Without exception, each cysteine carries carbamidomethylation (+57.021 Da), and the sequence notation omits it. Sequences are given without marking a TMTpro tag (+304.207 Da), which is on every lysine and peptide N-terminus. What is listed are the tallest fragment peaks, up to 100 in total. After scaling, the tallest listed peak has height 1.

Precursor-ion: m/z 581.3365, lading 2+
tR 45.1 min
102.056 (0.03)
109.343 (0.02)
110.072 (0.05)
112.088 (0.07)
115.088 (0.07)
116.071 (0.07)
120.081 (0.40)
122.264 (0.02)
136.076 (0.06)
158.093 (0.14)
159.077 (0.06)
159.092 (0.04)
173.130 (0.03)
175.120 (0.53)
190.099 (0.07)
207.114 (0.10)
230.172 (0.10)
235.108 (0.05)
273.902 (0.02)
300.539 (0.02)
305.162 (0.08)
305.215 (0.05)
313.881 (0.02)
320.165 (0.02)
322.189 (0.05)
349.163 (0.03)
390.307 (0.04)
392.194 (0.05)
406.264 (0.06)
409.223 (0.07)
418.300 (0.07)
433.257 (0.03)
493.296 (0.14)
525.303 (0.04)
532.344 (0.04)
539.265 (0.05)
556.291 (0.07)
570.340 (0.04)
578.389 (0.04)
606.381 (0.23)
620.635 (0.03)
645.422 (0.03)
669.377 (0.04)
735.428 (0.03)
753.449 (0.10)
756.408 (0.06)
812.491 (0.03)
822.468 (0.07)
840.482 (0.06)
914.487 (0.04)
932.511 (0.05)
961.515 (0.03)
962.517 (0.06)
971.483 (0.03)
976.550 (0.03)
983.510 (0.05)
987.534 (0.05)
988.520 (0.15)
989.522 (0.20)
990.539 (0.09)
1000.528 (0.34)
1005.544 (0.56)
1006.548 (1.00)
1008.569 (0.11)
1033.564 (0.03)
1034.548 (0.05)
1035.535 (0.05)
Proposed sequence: TSIFSFR [tentative]; or TSLFSFR [tentative]
These differ only by I and L, which have the same mass.
Annotation (first sequence):
175.120  y1
120.081  imm. F
606.381  b3
158.093  y1-NH3
493.296  b2
753.449  b4
305.162  y2-NH3
112.088  imm. R-NH3
409.223  y3
556.291  y4
822.468  b5-H2O
406.264  b1
840.482  b5
756.408  y6
392.194  y3-NH3
322.189  y2
539.265  y4-NH3
305.215  whole tag
578.389  a3
669.377  y5
812.491  a5

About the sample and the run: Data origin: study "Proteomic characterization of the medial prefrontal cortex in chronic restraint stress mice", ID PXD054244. Sample organism: Mus musculus. Recorded for this sample: material: medial prefrontal cortex. enzyme=trypsin. Mass spectrometer used: Orbitrap Fusion Lumos.